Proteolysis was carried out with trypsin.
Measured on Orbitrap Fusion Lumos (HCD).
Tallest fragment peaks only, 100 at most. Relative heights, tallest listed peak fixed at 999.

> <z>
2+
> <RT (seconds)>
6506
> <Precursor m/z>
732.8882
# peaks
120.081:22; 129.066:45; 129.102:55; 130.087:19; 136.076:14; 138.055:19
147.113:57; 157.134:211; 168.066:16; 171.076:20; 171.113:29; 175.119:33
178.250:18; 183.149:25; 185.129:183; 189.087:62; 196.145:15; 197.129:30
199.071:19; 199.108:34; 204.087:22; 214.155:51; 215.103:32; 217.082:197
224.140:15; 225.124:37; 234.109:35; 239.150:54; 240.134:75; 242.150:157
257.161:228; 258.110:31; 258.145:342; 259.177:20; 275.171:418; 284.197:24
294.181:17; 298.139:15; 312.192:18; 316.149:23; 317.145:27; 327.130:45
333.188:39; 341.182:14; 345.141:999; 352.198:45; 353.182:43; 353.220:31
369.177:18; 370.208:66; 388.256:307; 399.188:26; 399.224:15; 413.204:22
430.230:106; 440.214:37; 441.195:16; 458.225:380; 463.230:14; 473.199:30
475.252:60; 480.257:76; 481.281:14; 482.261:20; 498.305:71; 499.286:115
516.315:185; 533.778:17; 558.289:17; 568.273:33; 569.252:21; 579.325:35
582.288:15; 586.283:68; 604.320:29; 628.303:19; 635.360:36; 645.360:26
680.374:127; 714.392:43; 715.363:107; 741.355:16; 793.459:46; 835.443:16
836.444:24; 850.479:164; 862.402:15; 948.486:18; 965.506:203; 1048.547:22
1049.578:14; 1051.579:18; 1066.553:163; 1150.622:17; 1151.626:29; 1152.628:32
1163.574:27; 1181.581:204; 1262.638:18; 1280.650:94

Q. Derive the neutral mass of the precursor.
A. A neutral mass of 1463.762 Da follows from (m/z − 1.00728) × 2.

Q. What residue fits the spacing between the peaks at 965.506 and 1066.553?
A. Taking the difference yields 101.047, in agreement with threonine (T), residue mass 101.048.

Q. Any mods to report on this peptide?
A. Yes. To report: deamidation on N6.

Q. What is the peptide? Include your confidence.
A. AIVDTN[Deamidated]GITVFGTR
Match confidence: secure

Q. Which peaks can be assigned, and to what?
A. 120.081 -> imm. F, 157.134 -> a2, 175.119 -> y1, 185.129 -> b2, 284.197 -> b3, 298.139 -> VDT-H2O internal, 316.149 -> VDT internal, 333.188 -> y3, 399.224 -> b4, 463.230 -> y4-NH3, 480.257 -> y4, 482.261 -> b5-H2O, 533.778 -> y10^2, 579.325 -> y5, 582.288 -> y11-H2O^2, 680.374 -> y6, 793.459 -> y7, 850.479 -> y8, 948.486 -> y9-NH3, 965.506 -> y9, 1048.547 -> y10-H2O, 1066.553 -> y10, 1163.574 -> y11-H2O, 1181.581 -> y11, 1262.638 -> y12-H2O, 1280.650 -> y12

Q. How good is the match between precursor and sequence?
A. Calc. m/z 732.8883, error -0.1 ppm.